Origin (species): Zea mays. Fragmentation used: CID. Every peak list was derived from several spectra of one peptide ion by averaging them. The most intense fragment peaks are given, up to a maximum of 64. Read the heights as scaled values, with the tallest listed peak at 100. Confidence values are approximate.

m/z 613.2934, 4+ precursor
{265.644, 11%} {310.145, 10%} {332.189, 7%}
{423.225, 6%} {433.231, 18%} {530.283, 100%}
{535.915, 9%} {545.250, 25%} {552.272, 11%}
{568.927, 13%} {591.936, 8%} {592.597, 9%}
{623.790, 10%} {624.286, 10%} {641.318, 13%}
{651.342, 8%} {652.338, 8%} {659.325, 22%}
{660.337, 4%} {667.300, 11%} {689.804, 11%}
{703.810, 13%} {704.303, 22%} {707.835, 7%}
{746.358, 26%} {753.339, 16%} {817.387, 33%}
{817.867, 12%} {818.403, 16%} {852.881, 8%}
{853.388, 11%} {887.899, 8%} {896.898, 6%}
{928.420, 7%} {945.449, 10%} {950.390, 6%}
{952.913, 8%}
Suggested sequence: TAHIEVSSFHHC[+57.0215]VQASEPTANK, secure
Modifications: carbamidomethylation on C12
Chemical formula: C104H160N32O35S
Calculated monoisotopic mass: 2449.1445 Da
Intensity explained: 82%
Annotated peaks: 332.189: y3; 433.231: y4; 530.283: y5; 265.644: y5++; 659.325: y6; 746.358: y7; 817.387: y8; 945.449: y9; 310.145: b3; 423.225: b4; 552.272: b5; 651.342: b6; 623.790: b11++; 703.810: b12++; 753.339: b13++; 545.250: b14+++; 852.881: b15++; 568.927: b15+++; 641.318: y6-H2O; 928.420: y9-NH3; 887.899: b16-NH3++; 624.286: b11++ iso1; 660.337: y6 iso1; 704.303: b12++ iso1; 818.403: y8 iso1; 853.388: b15++ iso1